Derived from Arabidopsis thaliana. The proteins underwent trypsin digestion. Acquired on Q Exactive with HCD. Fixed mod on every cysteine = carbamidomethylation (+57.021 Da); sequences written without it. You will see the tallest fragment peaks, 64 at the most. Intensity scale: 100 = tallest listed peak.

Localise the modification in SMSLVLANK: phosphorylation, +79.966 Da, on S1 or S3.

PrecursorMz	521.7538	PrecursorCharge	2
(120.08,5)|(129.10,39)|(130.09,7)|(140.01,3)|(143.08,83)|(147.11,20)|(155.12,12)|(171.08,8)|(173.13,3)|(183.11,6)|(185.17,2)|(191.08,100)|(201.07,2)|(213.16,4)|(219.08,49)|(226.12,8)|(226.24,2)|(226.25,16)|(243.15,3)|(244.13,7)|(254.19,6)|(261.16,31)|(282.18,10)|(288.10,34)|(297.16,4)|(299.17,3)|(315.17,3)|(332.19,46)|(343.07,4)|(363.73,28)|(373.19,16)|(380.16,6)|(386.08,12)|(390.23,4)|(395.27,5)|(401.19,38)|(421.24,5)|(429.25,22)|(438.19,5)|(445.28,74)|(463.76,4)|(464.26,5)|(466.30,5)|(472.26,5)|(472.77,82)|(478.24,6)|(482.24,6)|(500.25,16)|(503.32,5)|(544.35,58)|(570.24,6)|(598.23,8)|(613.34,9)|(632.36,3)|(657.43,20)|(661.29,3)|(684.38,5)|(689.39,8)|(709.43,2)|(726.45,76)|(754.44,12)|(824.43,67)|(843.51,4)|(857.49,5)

Ion evidence (b2 at 219.08, y8^2 at 478.24 and y7 at 824.43) fits S3, not S1. So it is S3: SMS[Phospho]LVLANK.

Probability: 0.99
Fragment annotation:
ion	m/z
y1-H2O	129.10
y1-NH3	130.09
y1	147.11
int. LV-CO	185.17
a2	191.08
b2-H2O	201.07
int. LV	213.16
b2	219.08
y2-H2O	243.15
y2-NH3	244.13
y2	261.16
b3-H3PO4	288.10
int. LAN	299.17
y3-NH3	315.17
y3	332.19
y7-H3PO4^2	363.73
int. S[Phospho]LV	380.16
b3	386.08
b4-H3PO4	401.19
y8-H3PO4^2	429.25
y4	445.28
p-H3PO4^2	472.77
y8^2	478.24
b5-H3PO4	500.25
y5	544.35
a5	570.24
b5	598.23
b6-H3PO4	613.34
y6	657.43
b7-H3PO4	684.38
y7-H3PO4	726.45
y7	824.43
y8-H3PO4	857.49